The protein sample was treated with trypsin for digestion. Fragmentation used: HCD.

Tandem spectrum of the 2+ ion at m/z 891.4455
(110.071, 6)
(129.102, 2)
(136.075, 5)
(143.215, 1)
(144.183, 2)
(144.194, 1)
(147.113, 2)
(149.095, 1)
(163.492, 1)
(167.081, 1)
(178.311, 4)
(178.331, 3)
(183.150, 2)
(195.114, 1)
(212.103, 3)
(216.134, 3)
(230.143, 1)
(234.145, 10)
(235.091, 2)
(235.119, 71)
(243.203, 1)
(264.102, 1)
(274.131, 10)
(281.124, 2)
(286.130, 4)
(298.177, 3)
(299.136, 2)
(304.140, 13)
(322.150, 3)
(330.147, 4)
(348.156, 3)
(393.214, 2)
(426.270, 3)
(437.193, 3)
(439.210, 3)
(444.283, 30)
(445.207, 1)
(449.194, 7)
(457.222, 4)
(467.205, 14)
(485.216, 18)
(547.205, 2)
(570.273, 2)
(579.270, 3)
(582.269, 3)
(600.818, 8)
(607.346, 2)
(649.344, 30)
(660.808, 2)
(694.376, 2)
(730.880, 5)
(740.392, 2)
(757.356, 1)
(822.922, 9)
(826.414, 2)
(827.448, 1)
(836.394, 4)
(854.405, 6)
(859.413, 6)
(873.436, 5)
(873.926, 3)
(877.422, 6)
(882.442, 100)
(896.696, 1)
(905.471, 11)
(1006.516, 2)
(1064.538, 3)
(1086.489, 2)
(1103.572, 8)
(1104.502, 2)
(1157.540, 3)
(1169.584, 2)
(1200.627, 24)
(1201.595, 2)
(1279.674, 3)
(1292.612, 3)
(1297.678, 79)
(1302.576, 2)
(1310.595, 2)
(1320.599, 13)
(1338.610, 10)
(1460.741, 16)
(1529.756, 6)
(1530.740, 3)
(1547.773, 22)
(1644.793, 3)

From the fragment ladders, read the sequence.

Precursor record: m/z 891.4455 | charge 2+ | neutral mass 1780.876 Da.

Reading the y ions from the C-terminus, with water plus a proton (19.018) as the start:
y1 147.113: +128.095 = K
y2 234.145: +87.032 = S
y4 444.283: +210.138 = a gap that fits L/I + P (order open)
y5 607.346: +163.063 = Y
y6 694.376: +87.030 = S
y8 905.471: +211.095 = a gap that fits N + P (order open)
y9 1006.516: +101.045 = T
y10 1103.572: +97.056 = P
y11 1200.627: +97.055 = P
y12 1297.678: +97.051 = P
y13 1460.741: +163.063 = Y
y14 1547.773: +87.032 = S
Last y ion to MH+: 234.11 = a gap that fits A + Y, or F + S, or H + P (order open)

b ladder, starting at 1.007 for a proton, read from the N-terminus:
b2 235.119: +234.112 = a gap that fits A + Y, or F + S, or H + P (order open)
b3 322.150: +87.031 = S
b4 485.216: +163.066 = Y
b5 582.269: +97.053 = P
b 877.422: +295.153 = a gap, left open
b 1338.610: +461.188 = a gap, left open

Together the steps give <234.112>SYPPPT<211.095>SY<210.138>SK, with each open stretch written as its mass.

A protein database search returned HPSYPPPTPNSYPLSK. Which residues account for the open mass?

Gap 234.112 -> HP (234.112)
Gap 211.095 -> PN (211.096)
Gap 210.138 -> PL (210.137)
Peptide mass: 1780.878 Da (calculated).

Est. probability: 0.99
Ions assigned: {"110.071": "Imm-H", "129.102": "y_1-18", "136.075": "Imm-Y", "147.113": "y_1", "195.114": "PP internal", "212.103": "PN internal", "216.134": "y_2-18", "234.145": "y_2", "235.119": "b_2", "281.124": "PNS-18 internal", "298.177": "PLS internal", "299.136": "PNS internal", "304.140": "b_3-18", "322.150": "b_3", "330.147": "PSY-18 internal", "348.156": "PSY internal", "393.214": "PPPT internal", "426.270": "y_4-18", "439.210": "b_8^2", "444.283": "y_4", "445.207": "PSYP internal", "457.222": "a_4", "467.205": "b_4-18", "485.216": "b_4", "579.270": "b_11-18^2", "582.269": "b_5", "600.818": "y_11^2", "607.346": "y_5", "649.344": "y_12^2", "660.808": "b_12-18^2", "694.376": "y_6", "730.880": "y_13^2", "822.922": "y_15^2", "859.413": "b_8-18", "877.422": "b_8", "882.442": "p-18^2", "905.471": "y_8", "1006.516": "y_9", "1103.572": "y_10", "1157.540": "b_11-18", "1200.627": "y_11", "1279.674": "y_12-18", "1297.678": "y_12", "1320.599": "b_12-18", "1338.610": "b_12", "1460.741": "y_13", "1529.756": "y_14-18", "1530.740": "b_14-18", "1547.773": "y_14"}